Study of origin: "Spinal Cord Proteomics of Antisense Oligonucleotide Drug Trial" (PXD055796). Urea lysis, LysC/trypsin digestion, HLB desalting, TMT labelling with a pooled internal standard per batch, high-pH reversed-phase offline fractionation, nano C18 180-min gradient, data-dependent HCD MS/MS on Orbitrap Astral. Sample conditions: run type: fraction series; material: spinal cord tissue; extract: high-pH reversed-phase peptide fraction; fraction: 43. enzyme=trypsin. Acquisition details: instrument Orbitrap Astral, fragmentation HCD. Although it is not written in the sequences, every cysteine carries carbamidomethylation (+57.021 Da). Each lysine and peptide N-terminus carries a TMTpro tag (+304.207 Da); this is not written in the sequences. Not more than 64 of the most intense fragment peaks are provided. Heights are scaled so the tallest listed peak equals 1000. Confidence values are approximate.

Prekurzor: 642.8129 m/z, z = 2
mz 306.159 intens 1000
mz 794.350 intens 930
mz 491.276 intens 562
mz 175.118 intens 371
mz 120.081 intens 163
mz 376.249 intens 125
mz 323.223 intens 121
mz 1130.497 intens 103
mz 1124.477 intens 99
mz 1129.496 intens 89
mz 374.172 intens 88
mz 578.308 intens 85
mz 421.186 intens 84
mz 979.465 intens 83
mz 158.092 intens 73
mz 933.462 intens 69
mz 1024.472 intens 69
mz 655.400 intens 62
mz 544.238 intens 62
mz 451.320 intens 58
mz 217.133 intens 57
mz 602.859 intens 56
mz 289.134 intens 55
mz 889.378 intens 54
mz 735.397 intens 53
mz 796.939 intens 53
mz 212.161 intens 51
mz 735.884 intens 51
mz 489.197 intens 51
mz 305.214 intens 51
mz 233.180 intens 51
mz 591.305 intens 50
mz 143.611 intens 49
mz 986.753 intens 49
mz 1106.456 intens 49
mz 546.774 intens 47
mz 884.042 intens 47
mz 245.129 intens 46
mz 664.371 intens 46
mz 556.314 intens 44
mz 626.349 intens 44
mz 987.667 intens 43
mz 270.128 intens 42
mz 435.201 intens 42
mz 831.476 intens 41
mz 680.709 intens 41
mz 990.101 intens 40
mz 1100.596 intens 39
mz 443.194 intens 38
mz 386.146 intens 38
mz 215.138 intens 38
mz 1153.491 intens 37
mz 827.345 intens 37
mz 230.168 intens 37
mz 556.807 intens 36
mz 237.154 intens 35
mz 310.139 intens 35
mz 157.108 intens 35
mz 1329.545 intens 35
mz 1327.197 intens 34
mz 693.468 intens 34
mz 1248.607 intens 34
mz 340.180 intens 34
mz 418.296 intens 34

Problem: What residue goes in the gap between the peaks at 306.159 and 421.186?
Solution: The peaks are 115.027 apart, matching aspartate (D) with residue mass 115.027.

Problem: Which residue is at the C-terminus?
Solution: R = arginine.

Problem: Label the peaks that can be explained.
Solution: 175.118 is y1 +R; 306.159 is y2 +M; 421.186 is y3 +D; 794.350 is y6 +PFE; 376.249 is b1 +A; 491.276 is b2 +D; 735.397 is b4 +PF; 979.465 is b6 +ED; 157.108 is y1-18; 158.092 is y1-17; 289.134 is y2-17; 217.133 is internal PF-28; 245.129 is internal PF; 374.172 is internal PFE; 489.197 is internal DPFE; 120.081 is F immonium; 305.214 is intact tag

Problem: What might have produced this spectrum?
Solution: ADPFEDMR
Match confidence: confident, 98%

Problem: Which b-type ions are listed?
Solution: b1, b2, b4 and b6.

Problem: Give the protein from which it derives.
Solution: Phospholipid-transporting ATPase ABCA1 (ABCA1, O95477), residues 580 to 587.

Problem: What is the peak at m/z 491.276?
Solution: At m/z 491.276: b2, corresponding to the first 2 residues (AD), charge 1+.